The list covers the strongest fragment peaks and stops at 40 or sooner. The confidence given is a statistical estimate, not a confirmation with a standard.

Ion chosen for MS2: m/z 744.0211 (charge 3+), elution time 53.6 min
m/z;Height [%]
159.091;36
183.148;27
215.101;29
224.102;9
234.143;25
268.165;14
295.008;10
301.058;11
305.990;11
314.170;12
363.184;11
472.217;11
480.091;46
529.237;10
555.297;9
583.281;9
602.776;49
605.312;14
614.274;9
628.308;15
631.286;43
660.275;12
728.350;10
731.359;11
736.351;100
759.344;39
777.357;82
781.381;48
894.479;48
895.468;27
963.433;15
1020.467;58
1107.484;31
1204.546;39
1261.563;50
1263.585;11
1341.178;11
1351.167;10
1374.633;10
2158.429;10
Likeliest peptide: VDVWAGMPLGPSGWGDLEESK
Certainty: 0.99
Modifications: none; Chemical formula: C100H148N24O32S; Calculated mass: 2229.0412 Da; Precursor error: +0.1 ppm; Protein: Zinc transporter ZIP5 (SLC39A5, Q6ZMH5); Taxon: Homo sapiens; Observed mass: 2229.041 Da
Ion assignments:
234.143: y2+
363.184: y3+
605.312: y5+
777.357: y7+
963.433: y8+
1020.467: y9+
1107.484: y10+
1204.546: y11+
602.776: y11++
1261.563: y12+
631.286: y12++
1374.633: y13+
736.351: y14++
215.101: b2+
314.170: b3+
628.308: b6+
759.344: b7+
268.165: int. PLG
472.217: int. DVWA
159.091: immonium W

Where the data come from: Taxonomy: Homo sapiens. These are HCD spectra.